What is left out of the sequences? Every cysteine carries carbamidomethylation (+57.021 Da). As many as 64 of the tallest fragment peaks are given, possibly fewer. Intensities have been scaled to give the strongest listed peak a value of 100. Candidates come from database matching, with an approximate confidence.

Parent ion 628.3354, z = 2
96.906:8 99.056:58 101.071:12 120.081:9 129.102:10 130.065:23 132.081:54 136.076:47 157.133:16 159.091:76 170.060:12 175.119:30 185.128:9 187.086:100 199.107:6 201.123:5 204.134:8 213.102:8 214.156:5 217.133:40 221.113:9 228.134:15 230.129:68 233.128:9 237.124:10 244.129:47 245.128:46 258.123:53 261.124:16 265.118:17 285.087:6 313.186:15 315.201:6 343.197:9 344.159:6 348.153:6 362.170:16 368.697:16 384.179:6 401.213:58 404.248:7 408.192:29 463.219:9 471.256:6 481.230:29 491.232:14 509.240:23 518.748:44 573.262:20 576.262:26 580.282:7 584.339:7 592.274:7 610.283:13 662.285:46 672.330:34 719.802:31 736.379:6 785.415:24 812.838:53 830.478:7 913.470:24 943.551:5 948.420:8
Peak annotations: 175.119 [y1]; 401.213 [y3]; 573.262 [y5]; 672.330 [y6]; 785.415 [y7]; 913.470 [y8]; 244.129 [b3]; 343.197 [b4]; 471.256 [b5]; 584.339 [b6]; 315.201 [a4]; 101.071 [Imm-Q]
Ranked matches:
1) SGVVQIVGDPER - 99%
Modified residues: none
Elemental formula: C53H90N16O19
Monoisotopic mass: 1254.6568 Da
Error: -0.5 ppm
Share of listed intensity explained: 19%
Backbone bonds with an ion: 7 of 11
Precursor neutral mass: 1254.656 Da
Order taken from the database: S1-V3, G8-D9, P10-E11

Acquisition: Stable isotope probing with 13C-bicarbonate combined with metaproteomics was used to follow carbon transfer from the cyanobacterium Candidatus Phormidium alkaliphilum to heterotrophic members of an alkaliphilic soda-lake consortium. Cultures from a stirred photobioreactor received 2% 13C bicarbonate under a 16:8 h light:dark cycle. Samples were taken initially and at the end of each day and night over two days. The protease used was trypsin. Peptides were fragmented with HCD and the spectra were recorded on Q Exactive.